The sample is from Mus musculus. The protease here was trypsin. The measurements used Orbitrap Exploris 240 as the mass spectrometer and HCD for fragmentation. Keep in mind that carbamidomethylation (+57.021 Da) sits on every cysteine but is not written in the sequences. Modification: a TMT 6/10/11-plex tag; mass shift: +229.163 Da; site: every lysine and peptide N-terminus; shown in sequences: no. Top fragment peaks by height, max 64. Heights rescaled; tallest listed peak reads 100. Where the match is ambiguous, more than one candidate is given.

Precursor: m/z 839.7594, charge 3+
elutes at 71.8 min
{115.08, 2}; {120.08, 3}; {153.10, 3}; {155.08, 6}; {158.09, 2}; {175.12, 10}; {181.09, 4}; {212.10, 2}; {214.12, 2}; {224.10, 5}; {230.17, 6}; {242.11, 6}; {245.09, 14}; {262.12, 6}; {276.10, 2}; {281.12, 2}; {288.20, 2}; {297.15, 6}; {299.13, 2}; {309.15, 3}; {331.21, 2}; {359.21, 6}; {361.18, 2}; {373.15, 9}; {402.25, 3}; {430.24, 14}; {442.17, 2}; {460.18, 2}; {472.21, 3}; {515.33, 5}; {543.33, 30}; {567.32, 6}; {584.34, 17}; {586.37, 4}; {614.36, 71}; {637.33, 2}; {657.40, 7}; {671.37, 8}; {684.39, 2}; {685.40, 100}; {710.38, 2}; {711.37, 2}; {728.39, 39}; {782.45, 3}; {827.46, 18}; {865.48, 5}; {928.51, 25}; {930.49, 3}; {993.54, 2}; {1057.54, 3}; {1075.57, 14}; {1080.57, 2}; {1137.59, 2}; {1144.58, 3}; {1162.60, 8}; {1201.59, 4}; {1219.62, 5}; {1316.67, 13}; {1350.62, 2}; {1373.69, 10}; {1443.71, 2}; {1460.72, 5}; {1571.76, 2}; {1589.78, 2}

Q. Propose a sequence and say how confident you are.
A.
#1 EALAAPM(ox)QSGPGSFTVGSPAQLR (0.99)

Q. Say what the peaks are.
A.
b5: 685.40
b4: 614.36
y7: 728.39
b3: 543.33
y9: 928.51
y8: 827.46
y5: 584.34
b2: 430.24
int(PM(ox)): 245.09
y10: 1075.57
y13: 1316.67
y1: 175.12
y14: 1373.69
int(PM(ox)Q): 373.15
y6: 671.37
y11: 1162.60
a5: 657.40
b1: 359.21
int(GP): 155.08
y5-NH3: 567.32
int(SGP): 242.11
intact tag: 230.17
int(PAQ): 297.15
b7-CH4SO: 865.48
int(SGP-H2O): 224.10
y12: 1219.62
y15: 1460.72
a3: 515.33
a4: 586.37
b10: 1201.59
b8: 1057.54
b9: 1144.58
Imm-F: 120.08
b6: 782.45
a2: 402.25
y7-NH3: 711.37
y2: 288.20
int(GPG): 212.10
b10-CH4SO: 1137.59
int(PM(ox)QS): 460.18
b8-CH4SO: 993.54
y1-NH3: 158.09
int(SGPG): 299.13
int(M(ox)Q): 276.10
y7-H2O: 710.38
b9-CH4SO: 1080.57
b14-H2O: 1571.76
a1: 331.21

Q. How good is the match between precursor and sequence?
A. -13.2 ppm, based on a calculated m/z of 839.7705.

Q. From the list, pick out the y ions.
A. y1, y2, y5, y6, y7, y8, y9, y10, y11, y12, y13, y14 and y15.

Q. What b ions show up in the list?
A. b1, b2, b3, b4, b5, b6, b8, b9 and b10.